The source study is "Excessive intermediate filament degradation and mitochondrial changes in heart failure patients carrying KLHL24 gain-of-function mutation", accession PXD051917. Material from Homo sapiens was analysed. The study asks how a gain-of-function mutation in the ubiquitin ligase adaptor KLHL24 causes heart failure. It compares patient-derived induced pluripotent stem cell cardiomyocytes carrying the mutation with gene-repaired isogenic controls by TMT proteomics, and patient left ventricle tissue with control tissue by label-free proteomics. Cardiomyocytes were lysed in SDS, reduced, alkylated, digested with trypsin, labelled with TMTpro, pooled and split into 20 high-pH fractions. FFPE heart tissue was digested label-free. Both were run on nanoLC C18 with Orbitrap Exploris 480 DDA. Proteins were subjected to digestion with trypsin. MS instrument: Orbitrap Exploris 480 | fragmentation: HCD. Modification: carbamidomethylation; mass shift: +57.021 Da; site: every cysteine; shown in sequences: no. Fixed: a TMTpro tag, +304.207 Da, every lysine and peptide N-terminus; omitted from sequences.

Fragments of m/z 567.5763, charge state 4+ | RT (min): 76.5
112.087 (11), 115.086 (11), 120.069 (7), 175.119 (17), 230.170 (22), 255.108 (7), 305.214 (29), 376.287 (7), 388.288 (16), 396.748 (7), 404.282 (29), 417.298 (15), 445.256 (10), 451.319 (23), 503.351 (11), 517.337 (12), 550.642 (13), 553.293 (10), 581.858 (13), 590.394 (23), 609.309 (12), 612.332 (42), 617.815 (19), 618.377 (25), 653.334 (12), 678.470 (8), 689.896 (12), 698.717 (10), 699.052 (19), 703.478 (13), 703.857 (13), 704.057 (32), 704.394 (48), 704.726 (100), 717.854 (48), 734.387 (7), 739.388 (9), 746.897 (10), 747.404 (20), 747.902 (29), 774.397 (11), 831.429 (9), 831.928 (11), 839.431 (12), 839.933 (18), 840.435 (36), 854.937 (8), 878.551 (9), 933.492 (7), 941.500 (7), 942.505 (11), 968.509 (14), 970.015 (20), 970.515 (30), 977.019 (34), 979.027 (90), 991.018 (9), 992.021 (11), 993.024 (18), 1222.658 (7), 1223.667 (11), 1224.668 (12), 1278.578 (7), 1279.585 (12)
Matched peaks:
mz,ion
451.319,y1
417.298,y4^2
517.337,y6^2
581.858,y7^2
689.896,y9^2
747.404,y10^2
550.642,y11^3
404.282,b1
503.351,b2
618.377,b3
445.256,b5^2
553.293,b7^2
617.815,b8^2
653.334,b9^2
717.854,b10^2
774.397,b11^2
703.478,y3-NH3
376.287,a1
112.087,imm R-NH3
305.214,cleaved tag
747.902,y10^2 isotope
Best candidate: VVDRDSEEAEIIRK
Estimated probability: 0.99
Formula: C85[13C]14H169N23[15N]4O32 | Monoisotopic mass: 2266.2778 Da | Mass error: -0.8 ppm | Bond coverage: 11 of 13 | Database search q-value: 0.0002 | Species: Homo sapiens | Stretches of unproven order: S6-E7, I12-R13